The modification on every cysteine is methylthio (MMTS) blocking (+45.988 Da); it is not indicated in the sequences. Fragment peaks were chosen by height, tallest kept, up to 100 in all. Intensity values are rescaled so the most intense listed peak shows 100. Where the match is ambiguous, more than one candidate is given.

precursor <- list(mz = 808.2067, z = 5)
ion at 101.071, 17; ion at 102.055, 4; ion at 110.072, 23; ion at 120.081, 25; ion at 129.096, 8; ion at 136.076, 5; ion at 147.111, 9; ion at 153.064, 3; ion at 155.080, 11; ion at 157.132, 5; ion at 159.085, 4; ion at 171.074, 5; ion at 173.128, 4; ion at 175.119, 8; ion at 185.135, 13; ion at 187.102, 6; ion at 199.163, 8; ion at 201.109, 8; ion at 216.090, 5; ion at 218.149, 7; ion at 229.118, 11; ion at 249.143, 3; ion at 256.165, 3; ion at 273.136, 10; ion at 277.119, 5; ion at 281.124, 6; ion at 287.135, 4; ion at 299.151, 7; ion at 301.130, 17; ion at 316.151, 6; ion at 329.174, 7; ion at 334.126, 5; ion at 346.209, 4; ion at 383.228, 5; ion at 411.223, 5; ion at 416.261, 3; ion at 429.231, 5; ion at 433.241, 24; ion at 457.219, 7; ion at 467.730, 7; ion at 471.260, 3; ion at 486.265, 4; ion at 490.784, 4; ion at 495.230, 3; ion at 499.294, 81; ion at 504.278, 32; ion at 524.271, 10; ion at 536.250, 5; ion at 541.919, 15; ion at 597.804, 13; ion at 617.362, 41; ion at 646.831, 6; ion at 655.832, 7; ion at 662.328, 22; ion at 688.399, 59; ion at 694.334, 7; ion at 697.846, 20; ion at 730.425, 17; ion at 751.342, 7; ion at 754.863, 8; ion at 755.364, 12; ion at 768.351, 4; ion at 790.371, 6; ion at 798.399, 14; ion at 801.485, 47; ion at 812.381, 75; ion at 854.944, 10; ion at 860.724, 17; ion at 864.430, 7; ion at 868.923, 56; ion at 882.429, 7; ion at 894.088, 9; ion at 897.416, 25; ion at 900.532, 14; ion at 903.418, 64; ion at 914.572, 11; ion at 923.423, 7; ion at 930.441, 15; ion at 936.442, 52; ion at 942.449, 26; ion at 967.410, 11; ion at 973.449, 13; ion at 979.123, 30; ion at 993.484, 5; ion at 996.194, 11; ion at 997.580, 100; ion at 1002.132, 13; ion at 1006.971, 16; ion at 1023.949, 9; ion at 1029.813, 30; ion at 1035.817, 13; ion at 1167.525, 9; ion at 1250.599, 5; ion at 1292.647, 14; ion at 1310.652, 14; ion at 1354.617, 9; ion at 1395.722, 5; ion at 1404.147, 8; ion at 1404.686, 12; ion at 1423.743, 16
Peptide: HYGVKPHDIFEANDLFENTNHTQVQSTLIALASQAK
How sure: firm, 99%
Elemental formula: C179H274N50O57
Theoretical neutral mass: 4036.0079 Da
Error: -2.7 ppm
Intensity explained: 54%
Bonds covered: 25 of 35
Source protein: Calponin-1 (CNN1, P26932)
Measured neutral mass: 4035.997 Da
Order not shown by the fragments: H1-Y2, G3-V4, K5-D8, N18-T22, S26-T27
Peak labels: 101.071 -> immonium Q; 102.055 -> immonium E; 110.072 -> immonium H; 120.081 -> immonium F; 136.076 -> immonium Y; 147.111 -> y1; 218.149 -> y2; 256.165 -> internal ALA; 273.136 -> a2; 277.119 -> internal FE; 287.135 -> internal ASQ; 301.130 -> b2; 346.209 -> y3; 433.241 -> y4; 457.219 -> b4; 467.730 -> b8++; 486.265 -> y5-H2O; 504.278 -> y5; 524.271 -> b9++; 541.919 -> b14+++; 597.804 -> b10++; 617.362 -> y6; 662.328 -> b11++; 688.399 -> y7; 697.846 -> b12++; 754.863 -> b13++; 755.364 -> b13++ M+1; 801.485 -> y8; 812.381 -> b14++; 860.724 -> b22+++; 868.923 -> b15++; 903.418 -> b23+++; 914.572 -> y9; 936.442 -> b24+++; 942.449 -> b16++; 979.123 -> b25+++; 1006.971 -> b17++; 1354.617 -> b23++; 1404.147 -> b24++
Another precursor seems to contribute: IDSILVTHAGTDSLPGINSLLQR (3+), giving 175.119 -> y1; 229.118 -> b2; 316.151 -> b3; 416.261 -> y3; 429.231 -> b4; 900.532 -> y8; 997.580 -> y9; 1310.652 -> b13; 1423.743 -> b14

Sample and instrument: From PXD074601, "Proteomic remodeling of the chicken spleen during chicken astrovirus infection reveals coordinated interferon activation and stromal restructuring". The sample comes from Gallus gallus. The sample: strain: specific-pathogen-free White Leghorn; material: spleen; time: 4 days post-infection. The digestion used trypsin. Spectrometer: Q Exactive.